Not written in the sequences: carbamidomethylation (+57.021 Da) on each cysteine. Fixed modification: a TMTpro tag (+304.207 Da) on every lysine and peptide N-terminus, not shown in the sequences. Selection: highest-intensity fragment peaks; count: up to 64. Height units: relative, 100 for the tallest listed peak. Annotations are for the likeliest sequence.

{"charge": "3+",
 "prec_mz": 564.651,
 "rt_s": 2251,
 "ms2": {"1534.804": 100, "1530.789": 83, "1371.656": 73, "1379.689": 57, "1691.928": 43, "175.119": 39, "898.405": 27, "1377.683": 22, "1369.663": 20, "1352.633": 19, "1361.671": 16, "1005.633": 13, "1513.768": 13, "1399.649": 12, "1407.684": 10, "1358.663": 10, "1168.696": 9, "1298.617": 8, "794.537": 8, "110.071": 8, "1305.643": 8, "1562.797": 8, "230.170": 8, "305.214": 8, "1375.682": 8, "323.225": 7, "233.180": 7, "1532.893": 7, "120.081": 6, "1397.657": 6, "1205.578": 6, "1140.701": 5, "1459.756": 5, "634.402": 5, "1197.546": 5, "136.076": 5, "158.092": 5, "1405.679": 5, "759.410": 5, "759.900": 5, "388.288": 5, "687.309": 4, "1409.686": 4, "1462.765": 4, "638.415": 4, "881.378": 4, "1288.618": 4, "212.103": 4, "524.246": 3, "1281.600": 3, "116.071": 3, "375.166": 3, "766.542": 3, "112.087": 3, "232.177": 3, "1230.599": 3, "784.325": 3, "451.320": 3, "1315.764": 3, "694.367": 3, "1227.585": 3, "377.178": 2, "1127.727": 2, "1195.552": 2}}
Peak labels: 175.119 -> y1 +R | 377.178 -> y3 +SD | 524.246 -> y4 +F | 687.309 -> y5 +Y | 898.405 -> y7 +PN | 794.537 -> b2 +GK | 1005.633 -> b4 +PN | 1168.696 -> b5 +Y | 1315.764 -> b6 +F | 759.410 -> b8 2+ +SD | 158.092 -> y1-NH3 | 784.325 -> y6-NH3 | 881.378 -> y7-NH3 | 766.542 -> a2 | 1140.701 -> a5 | 1691.928 -> precursor | 112.087 -> R-NH3 immonium | 120.081 -> F immonium | 136.076 -> Y immonium | 305.214 -> whole tag
Possible identities:
* GKPNYFSDR, 99%
Modified residues: only the fixed ones
Elemental formula: C64[13C]14H120N16[15N]4O21
Monoisotopic mass: 1690.9288 Da
Explained intensity: 25%
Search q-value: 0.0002
From protein: RNA helicase (Ddx3y, A0A8I6A7A4)
Species: Rattus norvegicus
Precursor neutral mass: 1690.931 Da

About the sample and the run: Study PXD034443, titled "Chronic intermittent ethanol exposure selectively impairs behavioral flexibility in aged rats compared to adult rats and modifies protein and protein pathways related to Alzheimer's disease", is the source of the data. Taxonomy: Rattus norvegicus. Experimental condition: material: hippocampus; time: aged (70 weeks old at start); tmt mix: ethanol gavage and water gavage rats; fraction: 11. Digested with trypsin. Spectra from Q Exactive HF.